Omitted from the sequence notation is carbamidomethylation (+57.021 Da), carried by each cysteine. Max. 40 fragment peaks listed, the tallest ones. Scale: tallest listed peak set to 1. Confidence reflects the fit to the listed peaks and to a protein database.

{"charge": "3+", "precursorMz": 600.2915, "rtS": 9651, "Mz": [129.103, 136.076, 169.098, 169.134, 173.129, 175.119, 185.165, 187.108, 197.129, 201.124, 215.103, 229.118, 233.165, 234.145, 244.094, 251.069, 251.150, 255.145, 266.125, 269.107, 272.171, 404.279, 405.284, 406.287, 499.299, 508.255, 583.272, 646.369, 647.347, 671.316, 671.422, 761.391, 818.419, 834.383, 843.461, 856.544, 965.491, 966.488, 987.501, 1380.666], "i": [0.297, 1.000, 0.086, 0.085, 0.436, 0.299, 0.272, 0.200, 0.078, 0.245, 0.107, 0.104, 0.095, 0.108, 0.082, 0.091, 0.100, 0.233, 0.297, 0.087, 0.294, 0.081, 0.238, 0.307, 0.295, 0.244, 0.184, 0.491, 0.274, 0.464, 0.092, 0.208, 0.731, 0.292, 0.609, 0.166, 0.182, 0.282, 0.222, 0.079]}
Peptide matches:
1. HQIEYYFGDFNLPR, 99%
Mods: none; Molecular formula: C85H115N21O23; Monoisotopic mass: 1797.8475 Da; Mass error: +2.9 ppm; Protein match: Lupus La protein (SSB, P05455); Taxon: Homo sapiens; Neutral mass: 1797.853 Da; Residues whose order the peaks leave open: H1-Q2, I3-E4, N11-L12
What each peak is:
- immonium Y, 136.076
- y1, 175.119
- y2-NH3, 255.145
- b2, 266.125
- y2, 272.171
- y4, 499.299
- b4, 508.255
- y5, 646.369
- b5, 671.316
- y6, 761.391
- y7, 818.419
- b6, 834.383
- y8, 965.491

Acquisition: This one is from Homo sapiens. Experimental condition: material: colon mucosa biopsy; clinical group: rheumatoid arthritis, gastrointestinal healthy; method: label-free LC-MS/MS, Q Exactive Plus, positive DDA. The method of fragmentation was HCD.